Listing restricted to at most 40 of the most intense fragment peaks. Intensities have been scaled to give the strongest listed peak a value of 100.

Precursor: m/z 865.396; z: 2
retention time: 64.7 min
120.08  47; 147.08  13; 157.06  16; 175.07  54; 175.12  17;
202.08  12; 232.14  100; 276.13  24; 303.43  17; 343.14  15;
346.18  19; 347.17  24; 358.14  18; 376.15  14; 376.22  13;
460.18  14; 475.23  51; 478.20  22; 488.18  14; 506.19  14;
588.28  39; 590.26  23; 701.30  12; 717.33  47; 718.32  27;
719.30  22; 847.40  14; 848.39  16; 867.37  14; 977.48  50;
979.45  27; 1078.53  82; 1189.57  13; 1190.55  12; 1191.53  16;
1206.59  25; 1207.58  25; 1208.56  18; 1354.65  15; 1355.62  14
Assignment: SSNSFQ[Deamidated]TLFENQNGR (0.70)
Ion assignments:
m/z 120.08: imm F
m/z 147.08: a2
m/z 157.06: b2-H2O
m/z 175.07: b2
m/z 175.12: y1
m/z 202.08: int SN
m/z 232.14: y2
m/z 346.18: y3
m/z 358.14: b4-H2O
m/z 376.15: b4
m/z 478.20: int NSFQ[Deamidated]
m/z 506.19: b5-NH3
m/z 588.28: y5
m/z 717.33: y6
m/z 848.39: b8-H2O
m/z 977.48: y8
m/z 1078.53: y9
m/z 1189.57: y10-H2O
m/z 1190.55: y10-NH3
m/z 1207.58: y10
m/z 1354.65: y11

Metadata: Cleavage enzyme: trypsin. How were the ions fragmented? By HCD.